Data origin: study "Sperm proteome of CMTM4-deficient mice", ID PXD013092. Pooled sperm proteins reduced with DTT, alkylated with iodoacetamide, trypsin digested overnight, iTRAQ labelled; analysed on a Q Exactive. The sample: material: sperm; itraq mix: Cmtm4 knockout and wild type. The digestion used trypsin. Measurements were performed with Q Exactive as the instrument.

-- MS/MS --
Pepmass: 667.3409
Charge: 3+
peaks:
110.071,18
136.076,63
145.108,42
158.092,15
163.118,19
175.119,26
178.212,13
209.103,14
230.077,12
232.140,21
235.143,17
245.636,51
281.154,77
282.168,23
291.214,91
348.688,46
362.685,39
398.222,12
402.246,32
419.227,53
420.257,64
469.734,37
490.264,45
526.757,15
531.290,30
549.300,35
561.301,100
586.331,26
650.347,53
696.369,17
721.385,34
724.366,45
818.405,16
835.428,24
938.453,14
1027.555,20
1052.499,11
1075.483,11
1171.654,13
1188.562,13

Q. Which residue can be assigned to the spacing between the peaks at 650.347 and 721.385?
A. The observed gap, 71.038, agrees with the residue mass of alanine (A), 71.037.

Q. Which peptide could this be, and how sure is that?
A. {"[iTRAQ4plex]-HHAAYVN[Deamidated]NLNATEEK[iTRAQ4plex]": "confident, 98%"}

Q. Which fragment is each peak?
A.
291.214 → y1
420.257 → y2
549.300 → y3
650.347 → y4
721.385 → y5
835.428 → y6
282.168 → b1
419.227 → b2
490.264 → b3
245.636 → b3^2
561.301 → b4
281.154 → b4^2
724.366 → b5
362.685 → b5^2
938.453 → b7
469.734 → b7^2
1052.499 → b8
526.757 → b8^2
402.246 → y2-18
531.290 → y3-18
818.405 → y6-17
696.369 → a5
209.103 → int(HA)
230.077 → int(N[Deamidated]N)
110.071 → imm(H)
136.076 → imm(Y)
145.108 → whole tag

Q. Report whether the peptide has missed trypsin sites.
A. Zero missed sites.